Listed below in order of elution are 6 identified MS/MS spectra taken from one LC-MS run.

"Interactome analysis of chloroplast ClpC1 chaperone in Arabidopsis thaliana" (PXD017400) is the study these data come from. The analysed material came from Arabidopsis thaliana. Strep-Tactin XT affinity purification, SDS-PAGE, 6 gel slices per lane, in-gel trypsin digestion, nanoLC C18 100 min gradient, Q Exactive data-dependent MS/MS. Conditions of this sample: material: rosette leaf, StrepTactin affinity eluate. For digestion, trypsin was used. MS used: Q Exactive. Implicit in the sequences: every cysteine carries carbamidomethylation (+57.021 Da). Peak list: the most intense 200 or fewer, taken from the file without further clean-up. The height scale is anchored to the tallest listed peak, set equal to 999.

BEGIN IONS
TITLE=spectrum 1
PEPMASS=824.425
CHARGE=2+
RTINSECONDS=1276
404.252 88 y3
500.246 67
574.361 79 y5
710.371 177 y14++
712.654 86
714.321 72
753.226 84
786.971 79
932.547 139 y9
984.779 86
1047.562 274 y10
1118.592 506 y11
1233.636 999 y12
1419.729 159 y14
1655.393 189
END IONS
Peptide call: DISVDADGTSLAVKEK
How sure: probable, 90%

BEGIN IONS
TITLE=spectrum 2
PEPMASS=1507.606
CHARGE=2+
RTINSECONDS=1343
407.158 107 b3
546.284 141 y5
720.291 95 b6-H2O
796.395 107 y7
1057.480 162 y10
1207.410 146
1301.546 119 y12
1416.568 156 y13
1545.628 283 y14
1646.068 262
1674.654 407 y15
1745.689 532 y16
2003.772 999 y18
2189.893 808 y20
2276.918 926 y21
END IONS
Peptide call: NYEETTSSVEEAEEDDESSSSYGEVNK
How sure: probable, 90%

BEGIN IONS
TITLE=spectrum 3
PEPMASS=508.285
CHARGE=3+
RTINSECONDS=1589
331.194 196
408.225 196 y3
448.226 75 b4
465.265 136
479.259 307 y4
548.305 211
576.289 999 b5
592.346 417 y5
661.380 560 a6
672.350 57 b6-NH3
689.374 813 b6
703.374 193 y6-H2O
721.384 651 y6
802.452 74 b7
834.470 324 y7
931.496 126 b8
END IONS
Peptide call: FRGSQILELANFK
How sure: secure, 99%

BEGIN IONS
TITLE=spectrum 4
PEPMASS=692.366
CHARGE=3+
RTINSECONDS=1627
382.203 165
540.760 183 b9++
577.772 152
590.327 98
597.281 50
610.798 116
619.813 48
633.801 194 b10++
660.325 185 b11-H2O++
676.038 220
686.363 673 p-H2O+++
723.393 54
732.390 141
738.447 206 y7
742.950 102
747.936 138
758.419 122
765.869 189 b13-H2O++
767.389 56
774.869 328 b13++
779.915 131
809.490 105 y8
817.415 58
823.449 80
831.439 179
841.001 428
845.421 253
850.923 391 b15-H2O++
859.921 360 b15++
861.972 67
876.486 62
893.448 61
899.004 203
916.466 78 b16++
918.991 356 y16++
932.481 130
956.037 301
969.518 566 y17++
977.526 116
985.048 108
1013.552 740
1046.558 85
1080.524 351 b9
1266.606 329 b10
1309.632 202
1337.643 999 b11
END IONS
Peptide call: HTDWVRDVAWAPNLGLPK
How sure: probable, 90%

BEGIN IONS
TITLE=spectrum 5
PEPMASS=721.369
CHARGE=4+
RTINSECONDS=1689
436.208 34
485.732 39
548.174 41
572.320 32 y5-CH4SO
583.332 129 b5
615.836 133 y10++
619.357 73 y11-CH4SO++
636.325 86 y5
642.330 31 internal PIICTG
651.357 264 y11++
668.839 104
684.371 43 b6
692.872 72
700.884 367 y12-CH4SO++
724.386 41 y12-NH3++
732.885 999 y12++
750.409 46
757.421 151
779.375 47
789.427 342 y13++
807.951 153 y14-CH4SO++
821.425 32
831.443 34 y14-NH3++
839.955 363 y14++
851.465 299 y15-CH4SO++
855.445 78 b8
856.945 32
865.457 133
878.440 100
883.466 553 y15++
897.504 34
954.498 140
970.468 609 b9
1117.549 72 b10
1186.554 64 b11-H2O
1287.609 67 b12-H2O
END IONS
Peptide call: VPIICTGNDFSTLYAPLIRDGRM[Oxidation]EK
How sure: probable, 90%

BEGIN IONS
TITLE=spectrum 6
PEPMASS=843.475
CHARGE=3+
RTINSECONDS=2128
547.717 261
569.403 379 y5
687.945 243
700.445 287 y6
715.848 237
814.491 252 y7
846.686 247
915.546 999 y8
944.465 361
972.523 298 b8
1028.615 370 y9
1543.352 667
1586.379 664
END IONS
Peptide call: TLSWKDIQWLQTITNMPILVK
How sure: probable, 90%